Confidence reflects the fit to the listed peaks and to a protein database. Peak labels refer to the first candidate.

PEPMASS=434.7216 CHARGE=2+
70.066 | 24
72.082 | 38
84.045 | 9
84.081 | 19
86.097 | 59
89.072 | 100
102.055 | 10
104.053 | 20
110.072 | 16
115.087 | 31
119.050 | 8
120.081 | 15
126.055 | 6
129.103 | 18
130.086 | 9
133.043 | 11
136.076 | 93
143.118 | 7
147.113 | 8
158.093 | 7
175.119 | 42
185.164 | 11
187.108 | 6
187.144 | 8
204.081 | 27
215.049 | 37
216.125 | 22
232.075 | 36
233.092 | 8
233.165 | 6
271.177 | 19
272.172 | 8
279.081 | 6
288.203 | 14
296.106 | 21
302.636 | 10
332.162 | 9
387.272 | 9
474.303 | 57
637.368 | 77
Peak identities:
175.119: y1 +R
288.203: y2 +L
387.272: y3 +V
474.303: y4 +S
637.368: y5 +Y
232.075: b2 +AC(+57.02)
158.093: y1-NH3
271.177: y2-NH3
204.081: a2
187.108: SV internal
72.082: imm V
86.097: imm L/I
133.043: imm C(cam)
136.076: imm Y
Matches:
* AC(+57.02)YSVLR, 0.99
Elemental formula: C37H61N11O11S
Error: +1.6 ppm
Cleavages seen: 5 of 6
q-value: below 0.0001
Source protein: 40S ribosomal protein S3 (EmuJ_001167300, A0A068XTZ1)
Location: 119-125
Protein's organism: Echinococcus multilocularis
Precursor neutral mass: 867.429 Da
Order not shown by the fragments: A1-C2

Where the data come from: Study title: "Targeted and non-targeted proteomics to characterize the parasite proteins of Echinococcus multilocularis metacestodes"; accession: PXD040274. This sample is of Echinococcus multilocularis origin. Peptides were produced with trypsin as the protease. How were the ions fragmented? By HCD.